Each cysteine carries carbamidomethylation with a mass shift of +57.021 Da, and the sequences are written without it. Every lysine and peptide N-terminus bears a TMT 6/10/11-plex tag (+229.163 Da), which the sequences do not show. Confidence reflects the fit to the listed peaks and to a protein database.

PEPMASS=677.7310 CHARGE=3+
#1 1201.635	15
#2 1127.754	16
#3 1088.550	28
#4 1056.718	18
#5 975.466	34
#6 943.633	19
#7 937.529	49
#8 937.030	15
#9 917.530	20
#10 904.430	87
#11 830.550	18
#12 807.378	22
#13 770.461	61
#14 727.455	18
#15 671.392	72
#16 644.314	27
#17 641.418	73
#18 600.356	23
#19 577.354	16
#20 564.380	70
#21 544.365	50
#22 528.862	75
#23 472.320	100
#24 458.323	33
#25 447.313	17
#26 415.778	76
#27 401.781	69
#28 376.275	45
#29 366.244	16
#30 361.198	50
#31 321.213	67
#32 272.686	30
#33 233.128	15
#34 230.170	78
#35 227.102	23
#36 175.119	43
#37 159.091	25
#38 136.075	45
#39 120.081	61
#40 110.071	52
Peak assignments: y1 at 175.119 | y2 at 361.198 | y5 at 644.314 | y6 at 807.378 | y7 at 904.430 | y8 at 975.466 | y9 at 1088.550 | y10 at 1201.635 | b3++ at 366.244 | b4 at 830.550 | b4++ at 415.778 | b5 at 943.633 | b5++ at 472.320 | b6 at 1056.718 | b6++ at 528.862 | b7 at 1127.754 | b7++ at 564.380 | int. PE at 227.102 | imm(Y) at 136.075 | imm(W) at 159.091 | whole tag at 230.170
Assignment: SKGVILAPYGPEWR (99%)
Mods: only the fixed ones; Molecular formula: C90[13C]8H153N21[15N]2O23; Monoisotopic mass: 2030.1719 Da; Precursor error: -0.3 ppm; Intensity explained: 53%; Cleavages seen: 9 of 13; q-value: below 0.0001; Species: Mus musculus; Observed mass: 2030.171 Da; Order not shown by the fragments: S1-G3, G10-E12

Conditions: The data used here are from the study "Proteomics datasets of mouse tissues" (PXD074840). The sample was sourced from Mus musculus. The sample: strain: C57BL/6N; sex: male and female mixed in TMT set. The proteins were cleaved with trypsin. Spectra were acquired by HCD fragmentation; the instrument was Orbitrap Exploris 240.